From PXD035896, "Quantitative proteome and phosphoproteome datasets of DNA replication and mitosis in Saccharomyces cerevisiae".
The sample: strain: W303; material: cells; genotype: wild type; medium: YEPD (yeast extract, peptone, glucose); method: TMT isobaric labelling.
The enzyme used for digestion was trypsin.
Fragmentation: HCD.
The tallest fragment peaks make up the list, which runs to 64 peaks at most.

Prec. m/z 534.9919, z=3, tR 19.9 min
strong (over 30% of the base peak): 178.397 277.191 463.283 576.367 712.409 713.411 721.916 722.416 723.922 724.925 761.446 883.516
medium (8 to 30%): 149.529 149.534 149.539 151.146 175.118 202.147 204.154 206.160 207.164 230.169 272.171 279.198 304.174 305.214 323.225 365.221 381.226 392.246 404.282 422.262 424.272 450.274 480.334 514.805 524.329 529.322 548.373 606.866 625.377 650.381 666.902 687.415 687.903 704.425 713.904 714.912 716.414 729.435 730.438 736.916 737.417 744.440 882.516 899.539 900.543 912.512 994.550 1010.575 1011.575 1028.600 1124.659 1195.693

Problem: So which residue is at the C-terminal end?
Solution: Arginine, symbol R.

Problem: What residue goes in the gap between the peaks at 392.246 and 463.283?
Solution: Taking the difference yields 71.037, in agreement with alanine (A), residue mass 71.037.

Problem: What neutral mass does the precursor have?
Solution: 1601.954 Da, the result of (m/z minus 1.00728) times 3.

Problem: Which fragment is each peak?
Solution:
175.118 y1
272.171 y2
305.214 tag ion
365.221 y6 2+
392.246 b1
450.274 y8 2+
463.283 b2
524.329 y4-NH3
548.373 a3
576.367 b3
625.377 y5-NH3
704.425 b4
712.409 y6-NH3
729.435 y6
761.446 b5
882.516 y8-NH3
899.539 y8
1010.575 y9-NH3

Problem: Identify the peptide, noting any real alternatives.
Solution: [+304.2071]-SALQGISTLRPR
Chance of being right: 0.99

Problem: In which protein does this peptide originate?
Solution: Large ribosomal subunit protein eL34A (RPL34A, P87262), residues 49 to 60 (not unique: other genes encoding it, 1).